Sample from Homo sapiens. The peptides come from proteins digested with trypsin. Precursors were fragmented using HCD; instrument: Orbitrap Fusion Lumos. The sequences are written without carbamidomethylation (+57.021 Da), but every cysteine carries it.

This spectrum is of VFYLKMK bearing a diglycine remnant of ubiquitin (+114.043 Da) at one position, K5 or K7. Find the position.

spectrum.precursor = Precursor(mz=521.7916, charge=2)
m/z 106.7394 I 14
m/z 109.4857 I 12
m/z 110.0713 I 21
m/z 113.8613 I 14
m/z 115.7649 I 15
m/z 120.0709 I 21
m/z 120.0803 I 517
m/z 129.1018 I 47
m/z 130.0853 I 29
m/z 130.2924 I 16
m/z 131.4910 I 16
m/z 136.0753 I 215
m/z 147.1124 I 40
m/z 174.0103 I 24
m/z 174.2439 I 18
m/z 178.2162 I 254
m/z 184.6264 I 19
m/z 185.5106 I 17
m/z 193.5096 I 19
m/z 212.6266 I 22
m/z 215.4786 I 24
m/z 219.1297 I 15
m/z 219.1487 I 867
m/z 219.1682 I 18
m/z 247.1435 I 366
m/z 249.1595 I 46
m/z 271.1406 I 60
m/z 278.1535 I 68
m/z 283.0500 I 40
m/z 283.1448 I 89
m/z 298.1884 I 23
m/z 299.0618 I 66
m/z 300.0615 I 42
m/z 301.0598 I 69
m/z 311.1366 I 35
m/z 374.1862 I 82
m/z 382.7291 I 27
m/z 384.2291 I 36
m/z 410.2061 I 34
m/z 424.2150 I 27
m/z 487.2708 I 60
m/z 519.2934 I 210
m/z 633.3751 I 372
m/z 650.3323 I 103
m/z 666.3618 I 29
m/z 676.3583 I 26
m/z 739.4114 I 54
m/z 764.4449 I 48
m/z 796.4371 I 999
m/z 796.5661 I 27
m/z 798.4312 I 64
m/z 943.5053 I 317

Assigned site K5: VFYLK(+114.04)MK. The fragment evidence, y1 at 147.1124 and y2 at 278.1535, agrees with K5 but not with K7.

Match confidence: very strong
Peak annotations: imm F 120.0803 | y1-H2O 129.1018 | y1-NH3 130.0853 | imm Y 136.0753 | y1 147.1124 | a2 219.1487 | b2 247.1435 | y2 278.1535 | int FY-CO 283.1448 | int FY 311.1366 | int K(+114.04)M 374.1862 | b3 410.2061 | int LK(+114.04)M 487.2708 | int YLK(+114.04) 519.2934 | y4 633.3751 | int YLK(+114.04)M 650.3323 | int FYLK(+114.04) 666.3618 | y5 796.4371 | y6 943.5053